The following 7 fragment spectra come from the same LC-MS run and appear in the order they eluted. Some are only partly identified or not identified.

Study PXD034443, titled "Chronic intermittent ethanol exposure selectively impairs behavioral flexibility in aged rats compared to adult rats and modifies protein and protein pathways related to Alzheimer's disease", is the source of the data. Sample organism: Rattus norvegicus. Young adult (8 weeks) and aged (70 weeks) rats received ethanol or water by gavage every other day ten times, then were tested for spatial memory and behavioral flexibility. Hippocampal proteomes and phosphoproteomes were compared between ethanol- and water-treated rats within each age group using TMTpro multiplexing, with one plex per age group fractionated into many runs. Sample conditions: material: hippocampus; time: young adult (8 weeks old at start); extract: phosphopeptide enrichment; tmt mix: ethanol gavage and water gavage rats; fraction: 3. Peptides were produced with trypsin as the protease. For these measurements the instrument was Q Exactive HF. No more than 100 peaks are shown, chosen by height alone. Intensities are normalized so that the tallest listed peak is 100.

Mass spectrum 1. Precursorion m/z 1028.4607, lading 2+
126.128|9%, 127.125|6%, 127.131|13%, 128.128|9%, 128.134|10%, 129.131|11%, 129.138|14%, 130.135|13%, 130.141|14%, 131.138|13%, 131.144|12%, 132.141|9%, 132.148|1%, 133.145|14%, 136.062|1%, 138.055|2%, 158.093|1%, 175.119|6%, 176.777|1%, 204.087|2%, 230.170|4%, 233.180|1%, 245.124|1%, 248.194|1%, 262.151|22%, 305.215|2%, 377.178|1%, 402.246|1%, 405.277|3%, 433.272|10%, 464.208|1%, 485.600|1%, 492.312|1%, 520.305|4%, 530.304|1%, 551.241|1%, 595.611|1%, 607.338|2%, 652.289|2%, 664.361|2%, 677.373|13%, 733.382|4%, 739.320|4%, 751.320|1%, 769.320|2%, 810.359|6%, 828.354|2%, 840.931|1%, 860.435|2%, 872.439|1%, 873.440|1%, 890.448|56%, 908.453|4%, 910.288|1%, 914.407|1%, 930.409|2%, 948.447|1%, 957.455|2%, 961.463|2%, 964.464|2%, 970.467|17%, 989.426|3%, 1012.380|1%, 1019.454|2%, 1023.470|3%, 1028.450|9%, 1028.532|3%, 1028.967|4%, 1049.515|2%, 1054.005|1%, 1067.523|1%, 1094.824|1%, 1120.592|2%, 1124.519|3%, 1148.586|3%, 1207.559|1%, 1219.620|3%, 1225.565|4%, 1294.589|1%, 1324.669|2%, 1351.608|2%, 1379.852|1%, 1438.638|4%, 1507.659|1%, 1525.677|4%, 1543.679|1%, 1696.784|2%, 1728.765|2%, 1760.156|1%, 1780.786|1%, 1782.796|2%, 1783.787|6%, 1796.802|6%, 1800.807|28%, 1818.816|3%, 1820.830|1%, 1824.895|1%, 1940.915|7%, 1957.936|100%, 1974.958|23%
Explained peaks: 175.119 (y1) | 262.151 (y2) | 377.178 (y3) | 464.208 (y4) | 551.241 (y5) | 652.289 (y6) | 739.320 (y7) | 810.359 (y8) | 1023.470 (y10) | 1124.519 (y11) | 1225.565 (y12) | 433.272 (b1) | 520.305 (b2) | 607.338 (b3) | 664.361 (b4) | 158.093 (y1-NH3) | 245.124 (y2-NH3) | 1207.559 (y12-H2O) | 1294.589 (y13-H3PO4) | 1351.608 (y14-H3PO4) | 1438.638 (y15-H3PO4) | 1525.677 (y16-H3PO4) | 733.382 (b5-H3PO4) | 1049.515 (b8-H3PO4) | 1148.586 (b9-H3PO4) | 1219.620 (b10-H3PO4) | 1696.784 (b15-H3PO4) | 405.277 (a1) | 492.312 (a2) | 1019.454 (parent-H2O 2+) | 305.215 (whole tag) | 126.128 (reporter ion) | 127.125 (reporter ion) | 127.131 (reporter ion) | 128.128 (reporter ion) | 128.134 (reporter ion) | 129.131 (reporter ion) | 129.138 (reporter ion) | 130.135 (reporter ion) | 130.141 (reporter ion) | 131.138 (reporter ion) | 131.144 (reporter ion) | 132.141 (reporter ion) | 132.148 (reporter ion) | 133.145 (reporter ion)
Proposed sequence: [TMTpro]-QSSGS[Phospho]TTNVASTSSDSR [98%]
Precursor mass error: -0.5 ppm
Matched intensity: 43%
Measured neutral mass: 2054.907 Da

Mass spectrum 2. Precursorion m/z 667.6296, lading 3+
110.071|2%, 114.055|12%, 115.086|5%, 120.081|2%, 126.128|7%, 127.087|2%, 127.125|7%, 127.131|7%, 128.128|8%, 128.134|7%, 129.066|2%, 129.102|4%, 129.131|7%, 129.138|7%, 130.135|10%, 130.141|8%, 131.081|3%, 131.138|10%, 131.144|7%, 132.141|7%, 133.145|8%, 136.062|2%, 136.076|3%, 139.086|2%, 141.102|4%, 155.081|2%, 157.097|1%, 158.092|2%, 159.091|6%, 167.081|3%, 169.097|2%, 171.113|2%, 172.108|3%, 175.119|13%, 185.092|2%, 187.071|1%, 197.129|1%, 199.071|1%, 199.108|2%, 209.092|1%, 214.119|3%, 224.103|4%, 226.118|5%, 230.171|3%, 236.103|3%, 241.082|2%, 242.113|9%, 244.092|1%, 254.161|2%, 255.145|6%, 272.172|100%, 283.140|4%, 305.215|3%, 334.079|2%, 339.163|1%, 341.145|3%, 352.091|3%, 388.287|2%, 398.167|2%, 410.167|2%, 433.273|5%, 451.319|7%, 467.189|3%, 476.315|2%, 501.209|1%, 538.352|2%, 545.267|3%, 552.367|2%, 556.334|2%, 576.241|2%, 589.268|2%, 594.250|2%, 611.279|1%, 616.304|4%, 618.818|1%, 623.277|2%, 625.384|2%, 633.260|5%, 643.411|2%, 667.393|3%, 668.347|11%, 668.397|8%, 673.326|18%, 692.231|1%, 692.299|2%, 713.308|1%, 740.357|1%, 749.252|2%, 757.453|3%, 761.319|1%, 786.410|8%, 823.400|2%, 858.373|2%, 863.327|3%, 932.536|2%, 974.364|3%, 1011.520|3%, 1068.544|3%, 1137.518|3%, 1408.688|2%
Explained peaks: 175.119 (y1) | 272.172 (y2) | 545.267 (y5) | 616.304 (y6) | 673.326 (y7) | 786.410 (y8) | 1011.520 (y10) | 1068.544 (y11) | 1408.688 (y15) | 114.055 (b1) | 242.113 (b2) | 339.163 (b3) | 158.092 (y1-NH3) | 254.161 (y2-H2O) | 255.145 (y2-NH3) | 224.103 (b2-H2O) | 214.119 (a2) | 127.087 (int(PG-CO)) | 129.066 (int(GA)) | 155.081 (int(PG)) | 157.097 (int(PS-CO)) | 167.081 (int(PS-H2O)) | 171.113 (int(LG)) | 185.092 (int(PS)) | 187.071 (int(GE)) | 226.118 (int(QP)) | 244.092 (int(GGE)) | 283.140 (int(GPQ)) | 334.079 (int(PSS[Phospho]-H2O)) | 341.145 (int(PGGE)) | 352.091 (int(PSS[Phospho])) | 398.167 (int(PGGEG)) | 126.128 (reporter ion) | 127.125 (reporter ion) | 127.131 (reporter ion) | 128.128 (reporter ion) | 128.134 (reporter ion) | 129.131 (reporter ion) | 129.138 (reporter ion) | 130.135 (reporter ion) | 130.141 (reporter ion) | 131.138 (reporter ion) | 131.144 (reporter ion) | 132.141 (reporter ion) | 133.145 (reporter ion)
Proposed sequence: [Acetyl]-AQPSS[Phospho]PGGEGPQLGATGDPR [70%] / [Acetyl]-AQPS[Phospho]SPGGEGPQLGATGDPR [30%]
These differ only in where the modification sits.
Measured neutral mass: 1999.867 Da

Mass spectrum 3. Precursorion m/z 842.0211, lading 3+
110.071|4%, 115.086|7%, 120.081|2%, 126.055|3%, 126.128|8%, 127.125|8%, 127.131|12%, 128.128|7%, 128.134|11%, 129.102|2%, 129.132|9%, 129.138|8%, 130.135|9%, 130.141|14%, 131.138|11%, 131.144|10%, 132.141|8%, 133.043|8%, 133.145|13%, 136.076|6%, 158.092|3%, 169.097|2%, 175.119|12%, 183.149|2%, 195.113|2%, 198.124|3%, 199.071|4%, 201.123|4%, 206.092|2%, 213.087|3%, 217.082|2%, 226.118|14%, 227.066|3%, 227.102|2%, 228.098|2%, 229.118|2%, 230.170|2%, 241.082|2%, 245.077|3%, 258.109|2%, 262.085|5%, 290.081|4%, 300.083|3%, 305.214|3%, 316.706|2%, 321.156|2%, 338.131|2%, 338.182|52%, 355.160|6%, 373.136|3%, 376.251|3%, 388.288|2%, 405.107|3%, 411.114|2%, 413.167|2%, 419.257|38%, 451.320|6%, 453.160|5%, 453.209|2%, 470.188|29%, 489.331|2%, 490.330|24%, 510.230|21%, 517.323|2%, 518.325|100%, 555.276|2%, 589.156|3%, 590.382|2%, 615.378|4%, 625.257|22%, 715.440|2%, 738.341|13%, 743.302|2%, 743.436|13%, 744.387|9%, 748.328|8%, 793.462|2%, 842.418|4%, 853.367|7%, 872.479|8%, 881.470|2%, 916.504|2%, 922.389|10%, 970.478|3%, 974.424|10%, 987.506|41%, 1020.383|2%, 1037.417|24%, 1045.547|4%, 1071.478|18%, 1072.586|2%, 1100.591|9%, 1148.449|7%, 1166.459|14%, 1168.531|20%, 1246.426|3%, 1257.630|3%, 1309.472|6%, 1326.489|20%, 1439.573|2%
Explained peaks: 175.119 (y1) | 338.182 (y2) | 453.209 (y3) | 510.230 (y4) | 625.257 (y5) | 738.341 (y6) | 853.367 (y7) | 419.257 (b1) | 518.325 (b2) | 615.378 (b3) | 743.436 (b4) | 872.479 (b5) | 987.506 (b6) | 1100.591 (b7) | 158.092 (y1-NH3) | 321.156 (y2-NH3) | 922.389 (y8-H3PO4) | 1037.417 (y9-H3PO4) | 1166.459 (y10-H3PO4) | 1246.426 (y10-H2O) | 1326.489 (y11-H3PO4) | 1439.573 (y12-H3PO4) | 970.478 (b6-NH3) | 490.330 (a2) | 715.440 (a4) | 198.124 (int(PQ-CO)) | 201.123 (int(DI-CO)) | 217.082 (int(ED-CO)) | 226.118 (int(PQ)) | 227.066 (int(ED-H2O)) | 229.118 (int(DI)) | 245.077 (int(ED)) | 258.109 (int(QE)) | 262.085 (int(C[Carbamidomethyl]E-CO)) | 290.081 (int(C[Carbamidomethyl]E)) | 355.160 (int(PQE)) | 373.136 (int(QED)) | 405.107 (int(C[Carbamidomethyl]ED)) | 470.188 (int(PQED)) | 743.302 (int(PQEDIC[Carbamidomethyl])) | 133.043 (C(cam) immonium) | 136.076 (Y immonium) | 305.214 (whole tag) | 126.128 (reporter ion) | 127.125 (reporter ion) | 127.131 (reporter ion) | 128.128 (reporter ion) | 128.134 (reporter ion) | 129.132 (reporter ion) | 129.138 (reporter ion) | 130.135 (reporter ion) | 130.141 (reporter ion) | 131.138 (reporter ion) | 131.144 (reporter ion) | 132.141 (reporter ion) | 133.145 (reporter ion)
Proposed sequence: [TMTpro]-NVPQEDIC[Carbamidomethyl]EDS[Phospho]DIDGDYR [99%]
Precursor mass error: -0.7 ppm
Matched intensity: 79%
Measured neutral mass: 2523.041 Da

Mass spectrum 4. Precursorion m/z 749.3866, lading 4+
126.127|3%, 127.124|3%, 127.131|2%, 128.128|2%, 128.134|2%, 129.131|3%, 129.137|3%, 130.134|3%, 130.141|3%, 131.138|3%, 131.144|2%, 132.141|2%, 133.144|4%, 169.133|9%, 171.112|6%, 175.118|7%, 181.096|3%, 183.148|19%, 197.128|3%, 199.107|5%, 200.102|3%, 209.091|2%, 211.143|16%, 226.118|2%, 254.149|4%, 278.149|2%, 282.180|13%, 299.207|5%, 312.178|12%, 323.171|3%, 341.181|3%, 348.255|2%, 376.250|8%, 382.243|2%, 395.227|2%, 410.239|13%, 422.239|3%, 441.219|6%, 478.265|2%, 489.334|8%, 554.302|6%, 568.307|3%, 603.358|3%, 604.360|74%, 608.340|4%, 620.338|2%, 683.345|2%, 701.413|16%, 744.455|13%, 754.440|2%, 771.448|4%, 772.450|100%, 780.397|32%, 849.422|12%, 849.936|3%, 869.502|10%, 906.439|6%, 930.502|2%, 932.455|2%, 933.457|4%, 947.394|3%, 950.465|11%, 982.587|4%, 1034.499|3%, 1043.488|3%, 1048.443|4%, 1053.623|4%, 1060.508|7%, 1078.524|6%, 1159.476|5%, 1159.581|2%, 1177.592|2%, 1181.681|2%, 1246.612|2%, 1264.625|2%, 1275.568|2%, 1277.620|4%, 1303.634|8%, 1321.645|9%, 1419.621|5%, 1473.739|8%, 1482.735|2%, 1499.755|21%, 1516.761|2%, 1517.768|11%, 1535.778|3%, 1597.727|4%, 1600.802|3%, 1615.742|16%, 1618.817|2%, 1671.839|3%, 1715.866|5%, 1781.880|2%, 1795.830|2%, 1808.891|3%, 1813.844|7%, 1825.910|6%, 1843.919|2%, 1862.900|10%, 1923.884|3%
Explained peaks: 175.118 (y1) | 312.178 (y2) | 441.219 (y3) | 554.302 (y4) | 683.345 (y5) | 780.397 (y6) | 947.394 (y7) | 1048.443 (y8) | 1275.568 (y10) | 1419.621 (y12) | 1615.742 (y14) | 1813.844 (y16) | 376.250 (b1) | 489.334 (b2) | 604.360 (b3) | 701.413 (b4) | 772.450 (b5) | 869.502 (b6) | 982.587 (b7) | 1053.623 (b8) | 1181.681 (b9) | 849.422 (y7-H3PO4) | 950.465 (y8-H3PO4) | 1078.524 (y9-H3PO4) | 1159.476 (y9-NH3) | 1177.592 (y10-H3PO4) | 1264.625 (y11-H3PO4) | 1321.645 (y12-H3PO4) | 1517.768 (y14-H3PO4) | 1597.727 (y14-H2O) | 1618.817 (y15-H3PO4) | 1715.866 (y16-H3PO4) | 1795.830 (y16-H2O) | 1843.919 (y17-H3PO4) | 1923.884 (y17-H2O) | 754.440 (b5-H2O) | 348.255 (a1) | 744.455 (a5) | 169.133 (int(PV-CO)) | 171.112 (int(PT-CO)) | 181.096 (int(PT-H2O)) | 183.148 (int(PL-CO)) | 197.128 (int(PV)) | 199.107 (int(PT)) | 200.102 (int(AQ)) | 211.143 (int(PL)) | 226.118 (int(QP)) | 254.149 (int(PVG)) | 282.180 (int(APL)) | 341.181 (int(PVGS)) | 395.227 (int(PTPV)) | 410.239 (int(PLAQ)) | 568.307 (int(PVGSVQ)) | 608.340 (int(PLAQPT)) | 126.127 (reporter ion) | 127.124 (reporter ion) | 127.131 (reporter ion) | 128.128 (reporter ion) | 128.134 (reporter ion) | 129.131 (reporter ion) | 129.137 (reporter ion) | 130.134 (reporter ion) | 130.141 (reporter ion) | 131.138 (reporter ion) | 131.144 (reporter ion) | 132.141 (reporter ion) | 133.144 (reporter ion)
Proposed sequence: [TMTpro]-ALDPAPLAQPTPVGSVQTS[Phospho]PELEHR [99%]
Precursor mass error: -0.4 ppm
Matched intensity: 81%
Measured neutral mass: 2993.517 Da

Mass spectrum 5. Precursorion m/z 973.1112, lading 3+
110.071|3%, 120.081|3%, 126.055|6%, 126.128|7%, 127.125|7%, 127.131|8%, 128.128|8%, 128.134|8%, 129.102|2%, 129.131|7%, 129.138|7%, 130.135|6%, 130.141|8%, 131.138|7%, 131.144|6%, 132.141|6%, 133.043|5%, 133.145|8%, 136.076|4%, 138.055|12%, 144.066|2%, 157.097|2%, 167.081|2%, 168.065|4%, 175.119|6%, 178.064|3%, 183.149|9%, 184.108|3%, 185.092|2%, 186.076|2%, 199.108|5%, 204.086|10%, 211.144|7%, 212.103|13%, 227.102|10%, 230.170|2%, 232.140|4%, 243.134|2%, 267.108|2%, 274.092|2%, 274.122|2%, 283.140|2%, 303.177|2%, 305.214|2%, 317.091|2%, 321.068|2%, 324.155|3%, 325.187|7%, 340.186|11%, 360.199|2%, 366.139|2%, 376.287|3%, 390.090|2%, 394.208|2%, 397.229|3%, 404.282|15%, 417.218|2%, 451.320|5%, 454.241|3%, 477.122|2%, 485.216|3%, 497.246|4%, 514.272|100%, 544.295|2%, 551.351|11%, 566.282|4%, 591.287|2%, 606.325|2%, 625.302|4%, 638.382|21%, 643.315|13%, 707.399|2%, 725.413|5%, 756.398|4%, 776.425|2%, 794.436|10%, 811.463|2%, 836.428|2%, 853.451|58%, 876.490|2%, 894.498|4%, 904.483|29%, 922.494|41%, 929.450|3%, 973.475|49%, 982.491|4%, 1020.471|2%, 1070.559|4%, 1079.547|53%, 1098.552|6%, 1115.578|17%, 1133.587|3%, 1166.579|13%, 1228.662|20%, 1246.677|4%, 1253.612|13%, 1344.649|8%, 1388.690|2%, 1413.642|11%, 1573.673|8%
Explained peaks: 175.119 (y1) | 232.140 (y2) | 303.177 (y3) | 360.199 (y4) | 417.218 (y5) | 514.272 (y6) | 643.315 (y7) | 756.398 (y8) | 853.451 (y9) | 982.491 (y10) | 1079.547 (y11) | 1166.579 (y12) | 1253.612 (y13) | 1413.642 (y14) | 1573.673 (y15) | 404.282 (b1) | 551.351 (b2) | 638.382 (b3) | 725.413 (b4) | 1020.471 (b6) | 1344.649 (b9) | 497.246 (y6-NH3) | 625.302 (y7-H2O) | 836.428 (y9-NH3) | 707.399 (b4-H2O) | 794.436 (b5-H3PO4) | 922.494 (b6-H3PO4) | 1133.587 (b8-H3PO4) | 1246.677 (b9-H3PO4) | 376.287 (a1) | 157.097 (int(SP-CO)) | 167.081 (int(SP-H2O)) | 183.149 (int(PL-CO)) | 184.108 (int(PN-CO)) | 185.092 (int(SP)) | 199.108 (int(PE-CO)) | 211.144 (int(PL)) | 212.103 (int(PN)) | 227.102 (int(PE)) | 243.134 (int(LE)) | 274.122 (int(LC[Carbamidomethyl])) | 283.140 (int(PGGA)) | 321.068 (int(C[Carbamidomethyl]C[Carbamidomethyl])) | 324.155 (int(PEP)) | 325.187 (int(PNL)) | 340.186 (int(EPL)) | 485.216 (int(PNLC[Carbamidomethyl])) | 566.282 (int(PEPLE)) | 120.081 (F immonium) | 133.043 (C(cam) immonium) | 305.214 (whole tag) | 126.128 (reporter ion) | 127.125 (reporter ion) | 127.131 (reporter ion) | 128.128 (reporter ion) | 128.134 (reporter ion) | 129.131 (reporter ion) | 129.138 (reporter ion) | 130.135 (reporter ion) | 130.141 (reporter ion) | 131.138 (reporter ion) | 131.144 (reporter ion) | 132.141 (reporter ion) | 133.145 (reporter ion)
Proposed sequence: [TMTpro]-VFSSS[Phospho]QPNLC[Carbamidomethyl]C[Carbamidomethyl]SSPEPLEPGGAGR [95%]
Precursor mass error: +0.3 ppm
Matched intensity: 74%
Measured neutral mass: 2916.312 Da

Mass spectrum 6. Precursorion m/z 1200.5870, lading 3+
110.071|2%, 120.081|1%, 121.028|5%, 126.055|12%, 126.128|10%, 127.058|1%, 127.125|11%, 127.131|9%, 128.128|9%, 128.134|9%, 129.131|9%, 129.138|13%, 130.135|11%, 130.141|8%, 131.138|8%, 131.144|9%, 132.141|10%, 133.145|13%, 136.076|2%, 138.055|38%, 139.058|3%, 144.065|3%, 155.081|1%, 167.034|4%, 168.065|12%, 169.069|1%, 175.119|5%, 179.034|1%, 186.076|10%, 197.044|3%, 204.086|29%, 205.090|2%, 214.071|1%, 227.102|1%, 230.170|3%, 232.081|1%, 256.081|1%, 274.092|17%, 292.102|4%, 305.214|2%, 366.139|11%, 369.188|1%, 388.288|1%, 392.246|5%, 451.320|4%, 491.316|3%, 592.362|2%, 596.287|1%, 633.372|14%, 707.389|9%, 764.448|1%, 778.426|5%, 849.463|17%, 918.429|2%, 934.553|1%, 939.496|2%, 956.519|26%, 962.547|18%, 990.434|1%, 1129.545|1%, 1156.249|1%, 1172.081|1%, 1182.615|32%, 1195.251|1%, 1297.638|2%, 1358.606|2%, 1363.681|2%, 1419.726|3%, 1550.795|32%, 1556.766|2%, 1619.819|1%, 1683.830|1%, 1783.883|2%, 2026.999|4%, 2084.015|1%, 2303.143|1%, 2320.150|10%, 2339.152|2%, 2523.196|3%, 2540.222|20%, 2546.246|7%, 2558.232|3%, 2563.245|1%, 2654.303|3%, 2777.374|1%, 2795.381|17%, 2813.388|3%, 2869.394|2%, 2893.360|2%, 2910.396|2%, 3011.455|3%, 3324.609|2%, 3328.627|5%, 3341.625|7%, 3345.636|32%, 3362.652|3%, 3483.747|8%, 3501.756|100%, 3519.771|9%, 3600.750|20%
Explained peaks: 175.119 (y1) | 633.372 (y5) | 956.519 (y8) | 1182.615 (y10) | 1297.638 (y11) | 1550.795 (y13) | 2893.360 (y26) | 392.246 (b1) | 491.316 (b2) | 592.362 (b3) | 707.389 (b4) | 778.426 (b5) | 849.463 (b6) | 962.547 (b7) | 939.496 (y8-NH3) | 1619.819 (y14-H3PO4) | 2026.999 (y17-H3PO4) | 2084.015 (y18-H3PO4) | 1129.545 (y20-H3PO4 2+) | 2540.222 (y23-H3PO4) | 2795.381 (y26-H3PO4) | 2910.396 (y27-H3PO4) | 3011.455 (y28-H3PO4) | 2320.150 (b20-H3PO4) | 2546.246 (b22-H3PO4) | 2869.394 (b25-H3PO4) | 934.553 (a7) | 369.188 (int(PRD)) | 120.081 (F immonium) | 136.076 (Y immonium) | 305.214 (whole tag) | 126.128 (reporter ion) | 127.125 (reporter ion) | 127.131 (reporter ion) | 128.128 (reporter ion) | 128.134 (reporter ion) | 129.131 (reporter ion) | 129.138 (reporter ion) | 130.135 (reporter ion) | 130.141 (reporter ion) | 131.138 (reporter ion) | 131.144 (reporter ion) | 132.141 (reporter ion) | 133.145 (reporter ion)
Proposed sequence: [TMTpro]-SVTDAALPGQSSGPFYS[Phospho]PRDPEPPEPLTFR [95%]
Precursor mass error: +2.4 ppm
Matched intensity: 49%
Measured neutral mass: 3598.739 Da

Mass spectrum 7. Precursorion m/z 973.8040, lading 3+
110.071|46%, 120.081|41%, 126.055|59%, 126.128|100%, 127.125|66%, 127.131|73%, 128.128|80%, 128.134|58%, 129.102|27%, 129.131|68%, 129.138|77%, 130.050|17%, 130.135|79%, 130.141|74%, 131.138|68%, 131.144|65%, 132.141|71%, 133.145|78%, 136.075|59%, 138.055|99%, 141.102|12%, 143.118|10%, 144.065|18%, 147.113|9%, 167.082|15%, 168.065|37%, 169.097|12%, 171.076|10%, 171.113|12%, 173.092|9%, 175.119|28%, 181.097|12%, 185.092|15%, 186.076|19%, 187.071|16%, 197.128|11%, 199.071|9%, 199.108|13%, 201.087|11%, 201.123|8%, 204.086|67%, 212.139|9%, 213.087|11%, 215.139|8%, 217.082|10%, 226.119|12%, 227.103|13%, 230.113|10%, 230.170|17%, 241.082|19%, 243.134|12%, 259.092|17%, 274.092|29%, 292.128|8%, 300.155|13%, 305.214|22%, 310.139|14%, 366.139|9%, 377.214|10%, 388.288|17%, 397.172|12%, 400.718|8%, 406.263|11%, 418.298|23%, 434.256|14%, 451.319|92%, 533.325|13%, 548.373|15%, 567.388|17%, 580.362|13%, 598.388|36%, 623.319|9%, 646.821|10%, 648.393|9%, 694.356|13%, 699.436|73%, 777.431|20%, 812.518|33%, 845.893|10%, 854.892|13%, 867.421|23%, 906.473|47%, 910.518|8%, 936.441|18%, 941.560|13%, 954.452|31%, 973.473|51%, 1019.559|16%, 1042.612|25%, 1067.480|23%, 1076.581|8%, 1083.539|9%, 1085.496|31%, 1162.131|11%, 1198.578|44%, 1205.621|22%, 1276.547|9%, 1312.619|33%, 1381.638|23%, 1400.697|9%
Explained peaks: 451.319 (y1) | 598.388 (y2) | 699.436 (y3) | 812.518 (y4) | 941.560 (y5) | 1042.612 (y6) | 418.298 (b1) | 533.325 (b2) | 867.421 (b5) | 954.452 (b6) | 1085.496 (b7) | 1198.578 (b8) | 1312.619 (b9) | 936.441 (b6-H2O) | 1067.480 (b7-H2O) | 1381.638 (b10-H3PO4) | 120.081 (F immonium) | 305.214 (whole tag) | 126.128 (reporter ion) | 127.125 (reporter ion) | 127.131 (reporter ion) | 128.128 (reporter ion) | 128.134 (reporter ion) | 129.131 (reporter ion) | 129.138 (reporter ion) | 130.135 (reporter ion) | 130.141 (reporter ion) | 131.138 (reporter ion) | 131.144 (reporter ion) | 132.141 (reporter ion) | 133.145 (reporter ion)
Proposed sequence: [TMTpro]-IDSC[Carbamidomethyl]SSMLNS[Phospho]PTEATEITFK[TMTpro] [80%] / [TMTpro]-IDSC[Carbamidomethyl]SSMLNSPT[Phospho]EATEITFK[TMTpro] [20%]
These differ only in where the modification sits.
Measured neutral mass: 2918.390 Da